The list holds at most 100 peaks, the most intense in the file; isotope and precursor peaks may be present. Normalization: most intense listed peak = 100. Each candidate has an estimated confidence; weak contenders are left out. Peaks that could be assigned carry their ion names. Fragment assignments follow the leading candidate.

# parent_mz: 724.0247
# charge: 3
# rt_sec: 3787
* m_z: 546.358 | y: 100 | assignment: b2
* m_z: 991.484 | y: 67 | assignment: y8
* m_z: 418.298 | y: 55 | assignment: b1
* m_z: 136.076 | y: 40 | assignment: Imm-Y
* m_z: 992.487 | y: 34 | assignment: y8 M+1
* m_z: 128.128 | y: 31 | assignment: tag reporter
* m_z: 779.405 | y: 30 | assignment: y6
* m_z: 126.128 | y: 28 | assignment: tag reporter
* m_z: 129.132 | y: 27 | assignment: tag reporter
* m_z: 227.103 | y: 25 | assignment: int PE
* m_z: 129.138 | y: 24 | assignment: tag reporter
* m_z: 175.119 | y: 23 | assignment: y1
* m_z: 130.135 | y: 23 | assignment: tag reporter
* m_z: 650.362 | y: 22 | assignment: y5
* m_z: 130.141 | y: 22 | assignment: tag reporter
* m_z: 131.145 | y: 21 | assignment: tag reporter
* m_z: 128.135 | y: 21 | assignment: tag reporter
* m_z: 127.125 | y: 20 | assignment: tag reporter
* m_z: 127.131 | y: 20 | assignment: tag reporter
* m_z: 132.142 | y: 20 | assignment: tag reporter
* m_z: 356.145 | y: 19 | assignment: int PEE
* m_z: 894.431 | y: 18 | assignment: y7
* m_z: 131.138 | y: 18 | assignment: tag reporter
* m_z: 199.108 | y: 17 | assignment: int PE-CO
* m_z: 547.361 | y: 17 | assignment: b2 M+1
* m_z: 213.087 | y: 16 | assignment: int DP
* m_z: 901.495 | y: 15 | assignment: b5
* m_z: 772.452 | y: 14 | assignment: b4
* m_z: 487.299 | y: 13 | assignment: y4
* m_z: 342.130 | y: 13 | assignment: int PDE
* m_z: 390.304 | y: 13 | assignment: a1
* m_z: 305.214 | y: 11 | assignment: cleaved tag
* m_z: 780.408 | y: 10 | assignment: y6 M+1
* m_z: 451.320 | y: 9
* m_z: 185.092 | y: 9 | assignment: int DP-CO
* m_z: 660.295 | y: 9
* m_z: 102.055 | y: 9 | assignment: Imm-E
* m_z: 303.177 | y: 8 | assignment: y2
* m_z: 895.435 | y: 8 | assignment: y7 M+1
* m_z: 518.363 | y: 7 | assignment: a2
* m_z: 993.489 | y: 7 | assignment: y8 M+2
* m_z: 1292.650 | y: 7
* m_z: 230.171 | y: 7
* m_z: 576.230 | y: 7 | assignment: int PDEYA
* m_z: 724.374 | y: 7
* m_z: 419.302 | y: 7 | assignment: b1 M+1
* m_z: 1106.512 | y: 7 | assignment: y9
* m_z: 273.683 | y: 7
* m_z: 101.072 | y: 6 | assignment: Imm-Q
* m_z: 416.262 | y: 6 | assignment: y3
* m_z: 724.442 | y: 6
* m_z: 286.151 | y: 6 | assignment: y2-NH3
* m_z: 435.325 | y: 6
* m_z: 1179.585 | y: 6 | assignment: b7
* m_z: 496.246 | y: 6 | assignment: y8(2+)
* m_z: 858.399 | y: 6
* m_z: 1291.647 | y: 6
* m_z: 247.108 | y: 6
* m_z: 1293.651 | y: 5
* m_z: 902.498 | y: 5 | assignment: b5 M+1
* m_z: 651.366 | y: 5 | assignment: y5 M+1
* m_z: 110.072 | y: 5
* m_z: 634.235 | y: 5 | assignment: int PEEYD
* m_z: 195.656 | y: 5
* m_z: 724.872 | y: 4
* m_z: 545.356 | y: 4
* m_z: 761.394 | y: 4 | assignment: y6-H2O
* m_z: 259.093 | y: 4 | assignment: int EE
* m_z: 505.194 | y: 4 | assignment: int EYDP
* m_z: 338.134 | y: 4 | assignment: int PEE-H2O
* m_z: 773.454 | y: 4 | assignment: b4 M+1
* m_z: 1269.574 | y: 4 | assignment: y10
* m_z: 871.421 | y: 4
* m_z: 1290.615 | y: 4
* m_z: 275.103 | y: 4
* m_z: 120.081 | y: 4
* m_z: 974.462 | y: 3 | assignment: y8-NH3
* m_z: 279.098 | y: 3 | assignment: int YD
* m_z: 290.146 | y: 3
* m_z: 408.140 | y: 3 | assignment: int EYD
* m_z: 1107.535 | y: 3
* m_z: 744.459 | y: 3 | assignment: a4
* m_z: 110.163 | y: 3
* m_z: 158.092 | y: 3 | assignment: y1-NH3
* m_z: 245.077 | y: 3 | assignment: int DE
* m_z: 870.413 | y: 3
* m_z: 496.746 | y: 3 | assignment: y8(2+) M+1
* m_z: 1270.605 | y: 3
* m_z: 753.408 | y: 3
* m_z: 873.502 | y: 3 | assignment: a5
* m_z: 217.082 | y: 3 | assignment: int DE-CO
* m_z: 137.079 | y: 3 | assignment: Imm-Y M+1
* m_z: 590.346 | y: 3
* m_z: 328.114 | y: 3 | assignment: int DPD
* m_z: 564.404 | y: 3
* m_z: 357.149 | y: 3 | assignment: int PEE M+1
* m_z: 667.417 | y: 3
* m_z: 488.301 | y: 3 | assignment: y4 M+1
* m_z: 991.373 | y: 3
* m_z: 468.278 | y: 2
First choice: (+304.21)-IQPEEYDPDEYAIQR (99%)
Modifications: a TMTpro tag on the N-terminus | Chemical formula: C90[13C]7H145N21[15N]2O33 | Calculated monoisotopic mass: 2169.0551 Da | Error: -1.3 ppm | Measured neutral mass: 2169.052 Da | Order not shown by the fragments: P3-E4

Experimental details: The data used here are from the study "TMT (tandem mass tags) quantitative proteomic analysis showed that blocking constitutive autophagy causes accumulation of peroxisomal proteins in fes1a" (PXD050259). Organism(s): Arabidopsis thaliana. The study asks how autophagy contributes to acquired thermotolerance in Arabidopsis lacking the HSP70 co-chaperone FES1a. atg7 and atg7 fes1a seedlings were heat-acclimated, exposed to lethal heat stress and allowed to recover for 24 h, with unstressed seedlings as controls, in three biological replicates. Proteomes were compared by TMT quantitative proteomics. Experimental condition: material: seedlings; medium: MS solid medium. Proteins were proteolysed with trypsin. These are HCD spectra acquired on Q Exactive HF.